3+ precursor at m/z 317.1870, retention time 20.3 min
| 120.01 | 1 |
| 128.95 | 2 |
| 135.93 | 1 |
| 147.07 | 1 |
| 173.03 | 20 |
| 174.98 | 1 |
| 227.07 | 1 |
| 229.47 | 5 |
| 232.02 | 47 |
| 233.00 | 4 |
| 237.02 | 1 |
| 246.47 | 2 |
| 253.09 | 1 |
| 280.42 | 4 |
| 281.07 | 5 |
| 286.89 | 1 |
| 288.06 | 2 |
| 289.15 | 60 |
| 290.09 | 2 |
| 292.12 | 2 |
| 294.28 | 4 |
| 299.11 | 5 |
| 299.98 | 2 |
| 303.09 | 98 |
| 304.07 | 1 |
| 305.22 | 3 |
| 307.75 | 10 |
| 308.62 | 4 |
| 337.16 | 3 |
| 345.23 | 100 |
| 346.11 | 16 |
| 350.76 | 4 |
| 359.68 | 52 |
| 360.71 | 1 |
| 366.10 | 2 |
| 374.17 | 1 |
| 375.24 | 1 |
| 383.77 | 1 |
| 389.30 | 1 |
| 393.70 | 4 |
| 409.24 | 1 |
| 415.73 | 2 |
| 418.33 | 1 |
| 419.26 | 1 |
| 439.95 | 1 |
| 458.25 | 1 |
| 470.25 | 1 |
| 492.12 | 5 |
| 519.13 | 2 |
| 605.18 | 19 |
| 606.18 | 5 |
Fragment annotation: y2 +GR = 232.02; y3 +L = 345.23; y3++ = 173.03; y4 +F = 492.12; y4++ = 246.47; b4++ = 229.47; b5 +F = 605.18; b5++ = 303.09; b6++ +L = 359.68; b5 isotope = 606.18
Rank 1: KLSEFLGR, 0.70 or YKEALLGR, 0.10
Another sequence also explains some of the peaks.

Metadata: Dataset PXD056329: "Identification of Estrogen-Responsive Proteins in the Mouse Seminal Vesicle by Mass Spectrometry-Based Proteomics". Derived from Mus musculus. Experimental condition: strain: CD-1; material: seminal vesicle; health: orchidectomized; treatment: vehicle (corn oil); time: 5 days daily injection, 24 h after last dose. Protease: trypsin. The measurements were made on LTQ Orbitrap Velos. Fragment tolerance: 0.5 m/z.